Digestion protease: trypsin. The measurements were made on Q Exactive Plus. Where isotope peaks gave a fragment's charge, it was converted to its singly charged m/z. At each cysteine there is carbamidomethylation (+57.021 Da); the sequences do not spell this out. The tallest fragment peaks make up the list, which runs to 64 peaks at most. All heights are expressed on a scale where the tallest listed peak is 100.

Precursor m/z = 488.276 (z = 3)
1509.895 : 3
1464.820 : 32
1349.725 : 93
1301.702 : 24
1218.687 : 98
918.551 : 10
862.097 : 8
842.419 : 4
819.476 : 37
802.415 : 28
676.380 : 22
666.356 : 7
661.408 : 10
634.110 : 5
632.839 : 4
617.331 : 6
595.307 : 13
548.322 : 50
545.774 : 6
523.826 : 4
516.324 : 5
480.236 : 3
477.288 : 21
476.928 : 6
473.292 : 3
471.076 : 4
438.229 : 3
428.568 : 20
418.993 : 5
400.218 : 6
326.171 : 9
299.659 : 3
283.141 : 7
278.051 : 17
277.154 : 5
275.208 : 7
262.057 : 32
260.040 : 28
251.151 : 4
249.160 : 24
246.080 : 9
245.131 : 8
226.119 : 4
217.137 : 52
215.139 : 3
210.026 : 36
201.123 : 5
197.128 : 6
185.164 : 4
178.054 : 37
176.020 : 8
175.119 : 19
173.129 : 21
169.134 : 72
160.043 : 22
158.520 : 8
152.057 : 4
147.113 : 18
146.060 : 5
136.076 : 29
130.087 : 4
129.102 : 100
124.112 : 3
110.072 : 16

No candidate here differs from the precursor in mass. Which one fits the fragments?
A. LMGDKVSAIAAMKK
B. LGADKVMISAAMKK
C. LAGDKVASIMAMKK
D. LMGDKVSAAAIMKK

It's A: LMGDKVSAIAAMKK.

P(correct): 99%
Assigned peaks:
* 129.102 = y1-18
* 1218.687 = y12
* 1349.725 = y13
* 217.137 = a2
* 548.322 = y5
* 819.476 = y8
* 802.415 = b8
* 477.288 = y4
* 147.113 = y1
* 918.551 = y9
* 661.408 = y6
* 245.131 = b2
* 275.208 = y2
* 666.356 = y13-18^2
* 400.218 = GDKV internal
* 130.087 = y1-17
* 523.826 = y10^2